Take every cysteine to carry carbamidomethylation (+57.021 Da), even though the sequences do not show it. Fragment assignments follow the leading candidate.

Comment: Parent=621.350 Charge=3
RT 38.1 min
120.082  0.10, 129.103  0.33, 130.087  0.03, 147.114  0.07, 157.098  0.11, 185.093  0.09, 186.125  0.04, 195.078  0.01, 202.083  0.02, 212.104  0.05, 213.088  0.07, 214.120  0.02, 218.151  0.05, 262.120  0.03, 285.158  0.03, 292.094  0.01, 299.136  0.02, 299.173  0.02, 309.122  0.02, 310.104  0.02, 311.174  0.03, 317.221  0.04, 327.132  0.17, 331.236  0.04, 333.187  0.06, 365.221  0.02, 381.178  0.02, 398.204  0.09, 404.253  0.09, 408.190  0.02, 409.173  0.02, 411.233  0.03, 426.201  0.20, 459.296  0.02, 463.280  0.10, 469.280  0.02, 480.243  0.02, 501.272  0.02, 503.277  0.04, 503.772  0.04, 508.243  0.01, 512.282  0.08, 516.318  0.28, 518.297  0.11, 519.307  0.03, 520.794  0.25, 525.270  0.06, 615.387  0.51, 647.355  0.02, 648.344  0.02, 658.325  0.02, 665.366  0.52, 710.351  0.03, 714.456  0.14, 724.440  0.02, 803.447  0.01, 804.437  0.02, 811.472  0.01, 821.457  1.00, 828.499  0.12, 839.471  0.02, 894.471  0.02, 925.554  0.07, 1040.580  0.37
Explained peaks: 147.114 is y(1), 218.151 is y(2), 331.236 is y(3), 459.296 is y(4), 516.318 is y(5), 615.387 is y(6), 714.456 is y(7), 828.499 is y(8), 925.554 is y(9), 463.280 is y(9)++, 1040.580 is y(10), 520.794 is y(10)++, 186.125 is b(2), 129.103 is y(1)-H2O, 130.087 is y(1)-NH3, 811.472 is y(8)-NH3, 512.282 is y(10)-NH3++, 214.120 is internal GGV, 285.158 is internal VGQ, 299.173 is internal GQL, 311.174 is internal PNV, 327.132 is internal DPN, 426.201 is internal DPNV
What it could be:
#1 KGGVHLTKDPNVVGQLAK isolated at M+1, probable, 90%
PTMs: none
Chemical formula: C82H141N25O24
Source protein: Succinate--CoA ligase [GDP-forming] subunit beta, mitochondrial (SUCLG2, Q96I99)

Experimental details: The origin of the sample is Homo sapiens. Dissociation method: HCD.